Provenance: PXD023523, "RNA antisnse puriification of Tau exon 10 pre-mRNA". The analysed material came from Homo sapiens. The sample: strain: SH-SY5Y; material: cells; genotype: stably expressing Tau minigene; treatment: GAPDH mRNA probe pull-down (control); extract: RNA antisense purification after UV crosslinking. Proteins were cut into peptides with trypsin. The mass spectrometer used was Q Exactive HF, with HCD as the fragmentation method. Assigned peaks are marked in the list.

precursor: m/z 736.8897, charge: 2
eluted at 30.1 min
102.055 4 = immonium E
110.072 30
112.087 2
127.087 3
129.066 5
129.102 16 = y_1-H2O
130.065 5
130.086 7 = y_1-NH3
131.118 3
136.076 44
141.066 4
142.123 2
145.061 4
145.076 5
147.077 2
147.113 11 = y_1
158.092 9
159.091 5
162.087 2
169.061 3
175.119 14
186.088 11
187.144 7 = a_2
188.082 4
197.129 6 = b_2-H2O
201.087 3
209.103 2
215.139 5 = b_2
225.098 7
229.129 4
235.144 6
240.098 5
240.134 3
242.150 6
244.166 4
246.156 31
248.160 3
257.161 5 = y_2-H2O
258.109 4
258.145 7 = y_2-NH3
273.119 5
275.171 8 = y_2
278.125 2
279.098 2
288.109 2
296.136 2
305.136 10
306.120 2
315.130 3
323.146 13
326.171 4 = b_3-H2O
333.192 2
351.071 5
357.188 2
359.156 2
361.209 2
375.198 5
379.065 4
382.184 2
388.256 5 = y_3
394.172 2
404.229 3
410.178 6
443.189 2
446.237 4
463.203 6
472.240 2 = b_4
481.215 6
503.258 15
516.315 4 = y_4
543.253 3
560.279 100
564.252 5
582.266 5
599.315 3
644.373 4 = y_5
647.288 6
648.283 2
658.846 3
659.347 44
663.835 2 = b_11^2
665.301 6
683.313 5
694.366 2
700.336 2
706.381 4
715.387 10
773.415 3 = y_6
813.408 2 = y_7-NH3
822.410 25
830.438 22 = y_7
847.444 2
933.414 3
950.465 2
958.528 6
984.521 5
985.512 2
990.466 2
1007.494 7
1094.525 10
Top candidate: LTEQK[Carbamyl]GEQQIQK (0.40); else none of these (0.60)